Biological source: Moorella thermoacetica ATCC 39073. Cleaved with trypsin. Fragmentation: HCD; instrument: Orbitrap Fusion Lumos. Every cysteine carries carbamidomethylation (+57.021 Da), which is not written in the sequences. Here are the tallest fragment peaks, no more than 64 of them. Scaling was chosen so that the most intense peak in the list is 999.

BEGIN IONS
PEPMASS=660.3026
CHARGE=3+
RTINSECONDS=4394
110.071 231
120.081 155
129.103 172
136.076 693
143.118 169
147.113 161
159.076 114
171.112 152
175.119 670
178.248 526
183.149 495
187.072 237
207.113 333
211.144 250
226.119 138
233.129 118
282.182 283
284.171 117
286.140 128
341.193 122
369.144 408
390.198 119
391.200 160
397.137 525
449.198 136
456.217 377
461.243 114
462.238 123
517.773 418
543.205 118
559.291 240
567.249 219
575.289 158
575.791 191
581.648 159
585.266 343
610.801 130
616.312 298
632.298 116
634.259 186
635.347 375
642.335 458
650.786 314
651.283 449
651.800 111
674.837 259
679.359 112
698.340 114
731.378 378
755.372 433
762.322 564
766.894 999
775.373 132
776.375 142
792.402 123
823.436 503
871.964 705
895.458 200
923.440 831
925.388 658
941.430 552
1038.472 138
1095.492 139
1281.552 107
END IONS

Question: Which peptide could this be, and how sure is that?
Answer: DSFHFQYLGEGIEN[Deamidated]GHK
Estimated probability: 0.99
Also possible: none

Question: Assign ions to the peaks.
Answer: 110.071 [H immonium], 120.081 [F immonium], 129.103 [y1-H2O], 136.076 [Y immonium], 147.113 [y1], 284.171 [y2], 341.193 [y3], 456.217 [y4], 462.238 [int(QYLG)], 567.249 [y5-H2O], 585.266 [y5], 634.259 [b5], 698.340 [y6], 755.372 [y7], 762.322 [b6], 923.440 [y9-H2O], 925.388 [b7], 941.430 [y9], 1038.472 [b8], 1095.492 [b9], 1281.552 [b11]

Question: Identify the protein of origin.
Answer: SLH domain-containing protein (Moth_2088, Q2RGQ8), residues 324 to 340.

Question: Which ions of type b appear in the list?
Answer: b5, b6, b7, b8, b9 and b11.

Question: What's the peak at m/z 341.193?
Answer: The ion at m/z 341.193 is y3, corresponding to the last 3 residues (GHK), charge 1+.